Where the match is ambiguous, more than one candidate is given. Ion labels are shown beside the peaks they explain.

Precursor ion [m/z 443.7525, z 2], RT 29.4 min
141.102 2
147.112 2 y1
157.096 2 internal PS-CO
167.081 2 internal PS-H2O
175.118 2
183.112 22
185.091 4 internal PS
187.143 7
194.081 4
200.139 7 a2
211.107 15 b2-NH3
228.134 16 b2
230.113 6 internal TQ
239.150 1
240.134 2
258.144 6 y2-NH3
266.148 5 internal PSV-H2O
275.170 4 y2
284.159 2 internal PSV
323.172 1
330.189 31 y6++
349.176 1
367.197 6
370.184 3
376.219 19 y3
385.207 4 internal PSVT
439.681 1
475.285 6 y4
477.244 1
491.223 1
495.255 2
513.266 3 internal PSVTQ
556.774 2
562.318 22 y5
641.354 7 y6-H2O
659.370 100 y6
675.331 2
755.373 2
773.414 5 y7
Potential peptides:
1. LNPSVTQK, 99%
Modified residues: none
Chemical formula: C38H67N11O13
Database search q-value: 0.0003

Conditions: Organism of origin: Arabidopsis thaliana. GSrhino tag affinity purification on IgG magnetic beads from total protein extracts (some with DSP cross-linking or digitonin, or TAP), on-bead or in-solution Trypsin/Lys-C digestion, label-free LC-MS/MS on LTQ Orbitrap Velos or Q Exactive. Digested with trypsin.